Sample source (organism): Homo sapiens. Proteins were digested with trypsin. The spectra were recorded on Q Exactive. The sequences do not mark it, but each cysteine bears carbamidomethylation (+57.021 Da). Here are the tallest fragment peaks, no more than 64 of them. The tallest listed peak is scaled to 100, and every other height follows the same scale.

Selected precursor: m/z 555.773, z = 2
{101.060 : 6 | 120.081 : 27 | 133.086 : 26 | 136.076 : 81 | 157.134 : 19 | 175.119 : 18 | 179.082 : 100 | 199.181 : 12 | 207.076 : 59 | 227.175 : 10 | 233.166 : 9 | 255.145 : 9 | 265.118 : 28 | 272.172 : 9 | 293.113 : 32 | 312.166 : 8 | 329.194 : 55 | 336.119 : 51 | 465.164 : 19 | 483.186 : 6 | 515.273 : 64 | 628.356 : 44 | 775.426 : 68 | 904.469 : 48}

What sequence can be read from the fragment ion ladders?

For precursor m/z 555.773 and charge 2+: neutral mass 1109.531 Da.

The y-ion series, read from the C-terminus, with a start of 19.018 (water plus a proton):
y1 175.119: +156.101 = R
y2 272.172: +97.053 = P
y3 329.194: +57.022 = G
y4 515.273: +186.079 = W
y5 628.356: +113.083 = L/I
y6 775.426: +147.070 = F
y7 904.469: +129.043 = E
End of the y ladder to MH+: 206.07 = Y with the terminal +43.01

The b series goes from the N-terminus, and its starting value is a proton (1.007):
b1 207.076: +206.069 = Y with the terminal +43.01
b2 336.119: +129.043 = E
b3 483.186: +147.067 = F

Peptide matched to the spectrum: (carb)-YEFLWGPR, computed mass 1109.529 Da. Telling L from I takes more than these masses.

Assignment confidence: 0.90
Annotated peaks:
179.082  a1
136.076  imm(Y)
775.426  y6
515.273  y4
207.076  b1
329.194  y3
336.119  b2
904.469  y7
628.356  y5
120.081  imm(F)
175.119  y1
255.145  y2-NH3
272.172  y2
312.166  y3-NH3
483.186  b3